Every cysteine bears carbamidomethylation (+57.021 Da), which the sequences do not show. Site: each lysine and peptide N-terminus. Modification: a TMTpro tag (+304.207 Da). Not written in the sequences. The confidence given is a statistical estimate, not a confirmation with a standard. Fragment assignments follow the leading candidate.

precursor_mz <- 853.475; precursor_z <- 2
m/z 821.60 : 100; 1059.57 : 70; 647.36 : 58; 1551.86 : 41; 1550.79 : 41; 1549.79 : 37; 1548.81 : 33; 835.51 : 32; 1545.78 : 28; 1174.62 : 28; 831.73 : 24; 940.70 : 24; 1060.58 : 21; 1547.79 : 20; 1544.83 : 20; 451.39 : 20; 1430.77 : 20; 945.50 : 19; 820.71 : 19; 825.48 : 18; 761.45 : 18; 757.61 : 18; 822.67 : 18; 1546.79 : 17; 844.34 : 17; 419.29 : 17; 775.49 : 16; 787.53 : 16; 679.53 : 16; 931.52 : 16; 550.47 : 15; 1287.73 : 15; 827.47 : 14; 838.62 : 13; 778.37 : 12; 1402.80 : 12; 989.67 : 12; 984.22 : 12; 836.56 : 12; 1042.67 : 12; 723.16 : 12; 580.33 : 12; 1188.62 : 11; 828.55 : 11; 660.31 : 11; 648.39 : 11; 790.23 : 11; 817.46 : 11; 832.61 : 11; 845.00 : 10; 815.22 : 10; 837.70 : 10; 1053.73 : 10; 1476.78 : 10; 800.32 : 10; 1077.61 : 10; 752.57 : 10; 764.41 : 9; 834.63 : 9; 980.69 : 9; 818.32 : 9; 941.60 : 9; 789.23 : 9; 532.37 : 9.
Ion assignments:
| m/z | ion |
|---|---|
| 660.31 | y6+ |
| 761.45 | y7+ |
| 931.52 | y9+ |
| 1059.57 | y10+ |
| 1174.62 | y11+ |
| 1287.73 | y12+ |
| 419.29 | b1+ |
| 532.37 | b2+ |
| 647.36 | b3+ |
| 775.49 | b4+ |
| 945.50 | b6+ |
| 1188.62 | b9+ |
| 1430.77 | b11+ |
| 1402.80 | a11+ |
| 844.34 | parent-H2O++ |
| 648.39 | b3+ isotope |
| 1060.58 | y10+ isotope |
Best match: NIDQAVTAALETR (confidence 99%)
Explained intensity: 30% | Backbone bonds with an ion: 8 of 12 | Residues the ladder does not order: A5-V6, L10-E11, T12-R13

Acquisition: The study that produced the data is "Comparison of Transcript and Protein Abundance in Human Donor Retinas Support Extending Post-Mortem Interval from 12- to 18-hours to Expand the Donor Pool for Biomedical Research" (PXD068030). The sample was sourced from Homo sapiens. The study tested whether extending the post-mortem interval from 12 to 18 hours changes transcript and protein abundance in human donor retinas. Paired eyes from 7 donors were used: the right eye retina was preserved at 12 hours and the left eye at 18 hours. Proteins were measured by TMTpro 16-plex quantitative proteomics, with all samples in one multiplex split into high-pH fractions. Sample details: material: retina (macular punch inferior to fovea); mixed in multiplex: post-mortem interval 12 h and 18 h, 7 donors; fraction: high pH fraction 23% acetonitrile. The protease used was trypsin. Which instrument and fragmentation? Orbitrap Eclipse and CID. Fragment masses are of low resolution, good to about 0.5 m/z.